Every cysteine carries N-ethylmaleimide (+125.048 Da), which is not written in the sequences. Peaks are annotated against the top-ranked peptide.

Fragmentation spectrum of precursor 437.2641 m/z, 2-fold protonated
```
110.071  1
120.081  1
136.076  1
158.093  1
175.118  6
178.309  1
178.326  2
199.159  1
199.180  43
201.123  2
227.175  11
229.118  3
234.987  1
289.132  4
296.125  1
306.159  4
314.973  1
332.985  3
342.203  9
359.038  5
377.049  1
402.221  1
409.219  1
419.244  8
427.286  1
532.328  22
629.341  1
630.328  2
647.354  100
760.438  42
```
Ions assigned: 175.118 is y1; 306.159 is y2; 419.244 is y3; 532.328 is y4; 647.354 is y5; 760.438 is y6; 227.175 is b2; 342.203 is b3; 158.093 is y1-NH3; 289.132 is y2-NH3; 402.221 is y3-NH3; 629.341 is y5-H2O; 630.328 is y5-NH3; 199.180 is a2; 201.123 is internal LD-CO; 229.118 is internal LD
Matches:
* ILDLIMR - 99%
Modifications: none | Elemental formula: C39H72N10O10S | Precursor mass error: -2.0 ppm | Backbone bonds with an ion: 6 of 6 | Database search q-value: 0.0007 | Order not shown by the fragments: none

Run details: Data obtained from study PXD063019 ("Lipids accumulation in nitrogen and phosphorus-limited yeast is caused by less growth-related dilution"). Organisms in this study: Yarrowia lipolytica and Rhodotorula toruloides. Sample details: strain: IFO0880; material: cells; method: label-free data-dependent acquisition, Orbitrap Fusion Lumos. Proteolysis: trypsin. Fragmentation type: HCD.